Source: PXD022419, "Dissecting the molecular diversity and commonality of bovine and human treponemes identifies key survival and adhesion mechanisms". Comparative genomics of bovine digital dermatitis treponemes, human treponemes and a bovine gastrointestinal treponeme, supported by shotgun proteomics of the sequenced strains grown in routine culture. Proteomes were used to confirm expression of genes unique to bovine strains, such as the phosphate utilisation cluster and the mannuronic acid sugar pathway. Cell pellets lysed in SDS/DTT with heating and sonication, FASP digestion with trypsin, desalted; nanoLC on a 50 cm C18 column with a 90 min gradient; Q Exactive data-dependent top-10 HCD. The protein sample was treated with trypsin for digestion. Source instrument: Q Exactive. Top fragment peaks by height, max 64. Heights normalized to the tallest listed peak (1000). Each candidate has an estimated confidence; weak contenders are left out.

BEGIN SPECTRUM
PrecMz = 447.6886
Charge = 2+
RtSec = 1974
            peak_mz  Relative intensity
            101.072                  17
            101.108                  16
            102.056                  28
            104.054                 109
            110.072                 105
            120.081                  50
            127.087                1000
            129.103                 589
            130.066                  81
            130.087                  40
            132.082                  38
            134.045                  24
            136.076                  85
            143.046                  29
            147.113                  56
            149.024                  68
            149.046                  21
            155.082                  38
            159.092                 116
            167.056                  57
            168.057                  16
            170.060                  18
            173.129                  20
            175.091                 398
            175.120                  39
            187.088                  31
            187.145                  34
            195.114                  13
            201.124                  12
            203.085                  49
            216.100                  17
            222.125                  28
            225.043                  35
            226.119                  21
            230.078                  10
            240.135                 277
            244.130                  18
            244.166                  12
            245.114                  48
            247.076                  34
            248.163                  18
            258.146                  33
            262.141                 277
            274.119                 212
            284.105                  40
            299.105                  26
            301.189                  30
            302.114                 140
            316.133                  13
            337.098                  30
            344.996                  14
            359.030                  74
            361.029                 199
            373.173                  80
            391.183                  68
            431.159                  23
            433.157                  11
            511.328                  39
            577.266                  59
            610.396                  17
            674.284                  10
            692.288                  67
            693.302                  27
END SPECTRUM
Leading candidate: AMDWEKD
Reliability: almost certain
Formula: C38H55N9O14S
Calculated monoisotopic mass: 893.3589 Da
Mass error: +4.2 ppm
Matched intensity: 27%
Cleavages seen: 5 of 6
Precursor neutral mass: 893.363 Da
Order not fixed by the main ion series: A1-M2
Peak labels:
101.11	imm(K)
102.06	imm(E)
104.05	imm(M)
134.05	y1
159.09	imm(W)
175.09	a2
203.09	b2
244.13	y2-H2O
245.11	y2-NH3
262.14	y2
373.17	y3-H2O
391.18	y3
431.16	int(DWE)
433.16	int(MDW)
577.27	y4
674.28	y5-H2O
692.29	y5